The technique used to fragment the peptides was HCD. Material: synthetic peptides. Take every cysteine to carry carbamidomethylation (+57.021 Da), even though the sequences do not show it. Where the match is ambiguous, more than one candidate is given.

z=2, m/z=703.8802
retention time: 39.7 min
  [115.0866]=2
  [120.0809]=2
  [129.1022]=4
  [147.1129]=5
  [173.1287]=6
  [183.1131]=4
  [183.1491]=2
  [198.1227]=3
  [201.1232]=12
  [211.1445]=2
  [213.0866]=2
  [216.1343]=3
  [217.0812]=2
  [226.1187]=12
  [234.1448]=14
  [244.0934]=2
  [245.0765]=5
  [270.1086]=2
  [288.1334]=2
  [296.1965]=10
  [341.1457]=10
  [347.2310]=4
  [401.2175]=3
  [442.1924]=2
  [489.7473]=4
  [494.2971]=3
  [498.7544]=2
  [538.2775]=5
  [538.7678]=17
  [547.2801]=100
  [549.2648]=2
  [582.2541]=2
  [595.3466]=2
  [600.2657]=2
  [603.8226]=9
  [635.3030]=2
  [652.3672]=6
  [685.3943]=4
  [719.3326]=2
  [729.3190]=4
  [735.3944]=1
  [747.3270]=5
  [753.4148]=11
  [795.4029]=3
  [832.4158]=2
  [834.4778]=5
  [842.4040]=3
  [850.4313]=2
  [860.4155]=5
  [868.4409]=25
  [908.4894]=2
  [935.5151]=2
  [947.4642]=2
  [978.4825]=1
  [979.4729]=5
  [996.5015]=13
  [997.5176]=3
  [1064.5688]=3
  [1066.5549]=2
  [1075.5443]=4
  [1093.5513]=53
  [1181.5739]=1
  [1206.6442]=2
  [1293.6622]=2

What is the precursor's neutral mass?
It is 1405.746 Da, since (m/z − 1.00728) × 2 gives that value.

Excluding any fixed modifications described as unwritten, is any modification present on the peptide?
Nope.

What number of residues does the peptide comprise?
The peptide is 13 residues long.

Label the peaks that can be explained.
147.11 = y1 | 234.14 = y2 | 347.23 = y3 | 494.30 = y4 | 595.35 = y5 | 652.37 = y6 | 753.41 = y7 | 868.44 = y8 | 996.50 = y9 | 498.75 = y9++ | 1093.55 = y10 | 547.28 = y10++ | 1206.64 = y11 | 603.82 = y11++ | 1293.66 = y12 | 201.12 = b2 | 129.10 = y1-H2O | 216.13 = y2-H2O | 850.43 = y8-H2O | 978.48 = y9-H2O | 979.47 = y9-NH3 | 489.75 = y9-H2O++ | 1075.54 = y10-H2O | 538.28 = y10-H2O++ | 538.77 = y10-NH3++ | 183.11 = b2-H2O | 296.20 = b3-H2O | 173.13 = a2 | 183.15 = LP-CO internal | 198.12 = PQ-CO internal | 211.14 = LP internal | 217.08 = DT internal | 226.12 = PQ internal | 244.09 = QD internal | 341.15 = PQD internal | 442.19 = PQDT internal | 600.27 = PQDTGT internal | 120.08 = immonium F

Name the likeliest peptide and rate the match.
LSLPQDTGTFISK (99%)

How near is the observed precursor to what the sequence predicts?
Calculation gives m/z 703.8799, hence an error of +0.4 ppm.

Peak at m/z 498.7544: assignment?
The ion observed at m/z 498.7544 is y9++. It represents the last 9 residues (QDTGTFISK), charge 2+.